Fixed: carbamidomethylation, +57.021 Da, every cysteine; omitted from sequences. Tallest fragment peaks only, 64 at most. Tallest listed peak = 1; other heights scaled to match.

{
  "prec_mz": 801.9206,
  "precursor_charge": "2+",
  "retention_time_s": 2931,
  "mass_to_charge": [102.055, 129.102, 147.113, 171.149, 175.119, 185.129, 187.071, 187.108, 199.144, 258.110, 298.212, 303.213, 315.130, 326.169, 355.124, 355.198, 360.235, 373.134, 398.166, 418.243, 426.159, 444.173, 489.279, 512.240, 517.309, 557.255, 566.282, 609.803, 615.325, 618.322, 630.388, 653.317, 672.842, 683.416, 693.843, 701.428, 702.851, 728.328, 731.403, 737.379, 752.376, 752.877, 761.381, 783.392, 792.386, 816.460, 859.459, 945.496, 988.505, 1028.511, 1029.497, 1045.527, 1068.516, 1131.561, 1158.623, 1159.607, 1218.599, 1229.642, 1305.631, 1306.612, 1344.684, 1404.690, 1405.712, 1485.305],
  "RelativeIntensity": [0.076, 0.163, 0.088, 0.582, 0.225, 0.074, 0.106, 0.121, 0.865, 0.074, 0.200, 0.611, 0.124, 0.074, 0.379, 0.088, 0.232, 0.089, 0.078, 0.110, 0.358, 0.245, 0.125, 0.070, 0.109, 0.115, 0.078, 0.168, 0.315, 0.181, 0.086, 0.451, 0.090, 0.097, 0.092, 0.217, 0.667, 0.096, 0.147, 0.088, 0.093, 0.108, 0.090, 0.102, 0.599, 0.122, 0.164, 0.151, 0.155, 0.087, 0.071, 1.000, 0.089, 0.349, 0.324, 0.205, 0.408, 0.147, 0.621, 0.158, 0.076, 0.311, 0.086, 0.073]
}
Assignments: [(102.06, "imm E"), (171.15, "a2"), (175.12, "y1"), (185.13, "internal AL"), (187.11, "internal VS"), (199.14, "b2"), (298.21, "b3"), (303.21, "y2"), (418.24, "y3"), (517.31, "y4"), (566.28, "y10^2+"), (609.80, "y11^2+"), (630.39, "y5"), (653.32, "y12^2+"), (683.42, "y6-H2O"), (693.84, "y13-H2O^2+"), (701.43, "y6"), (702.85, "y13^2+"), (752.38, "y14^2+"), (752.88, "y14^2+ M+1"), (816.46, "y7"), (945.50, "y8"), (1068.52, "b11-H2O"), (1131.56, "y10"), (1218.60, "y11"), (1305.63, "y12"), (1404.69, "y13")]
Peptide candidates: {"VVVSSGEEDALVDKR": 0.99}
Calculated monoisotopic mass: 1601.8261 Da | Precursor mass error: +0.4 ppm | Bonds covered: 13 of 14 | Neutral mass: 1601.827 Da
Likely interfering peptide: EGADALGEQLEEGRK (2+, m/z 801.39): y1 147.11, b2 187.07, b3 258.11, y3 360.24, b4 373.13, b5 444.17, y4 489.28, b6 557.26, y5 618.32, y6 731.40, y7 859.46, y8 988.51, y9 1045.53, y11 1229.64

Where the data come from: The analysed material came from Marchantia polymorpha. Experimental condition: run type: fraction series; material: thallus with rhizoids; pooled conditions: Tak-1, Tak-2, Mpfer-1, Mpmri-1; extract: strong cation exchange fractionation; fraction: SCX fraction 5. The protein sample was treated with trypsin for digestion. Acquisition: HCD on Q Exactive Plus.